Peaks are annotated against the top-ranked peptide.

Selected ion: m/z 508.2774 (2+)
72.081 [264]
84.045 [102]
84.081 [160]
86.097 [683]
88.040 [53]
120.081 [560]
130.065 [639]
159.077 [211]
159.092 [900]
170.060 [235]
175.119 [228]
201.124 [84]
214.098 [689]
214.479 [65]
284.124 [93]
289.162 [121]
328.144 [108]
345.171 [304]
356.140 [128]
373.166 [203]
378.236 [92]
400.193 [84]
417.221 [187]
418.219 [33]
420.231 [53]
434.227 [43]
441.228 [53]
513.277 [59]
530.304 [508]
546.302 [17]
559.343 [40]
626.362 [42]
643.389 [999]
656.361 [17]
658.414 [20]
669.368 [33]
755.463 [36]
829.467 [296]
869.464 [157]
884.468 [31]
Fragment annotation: y1+ (175.119), y2+ (289.162), y3+ (417.221), y4+ (530.304), y5+ (643.389), y6+ (829.467), b2+ (373.166), y3-NH3+ (400.193), y4-NH3+ (513.277), y5-NH3+ (626.362), a2+ (345.171), imm Q-NH3 (84.045), imm L/I (86.097), imm W (159.092)
First choice: WWILQNR
Assignment confidence: confident, 99%
Modifications: none; Calculated monoisotopic mass: 1014.5399 Da; Precursor error: +0.3 ppm; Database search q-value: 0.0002; Taxon: Mus musculus; Stretches of unproven order: none

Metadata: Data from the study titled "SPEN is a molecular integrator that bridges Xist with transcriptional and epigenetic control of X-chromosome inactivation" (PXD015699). Sample: Mus musculus. Conditions of this sample: material: nuclear extract; extract: GFP-trap immunoprecipitate. Protein cleavage by trypsin. Spectra from Q Exactive HF-X, fragmentation method HCD.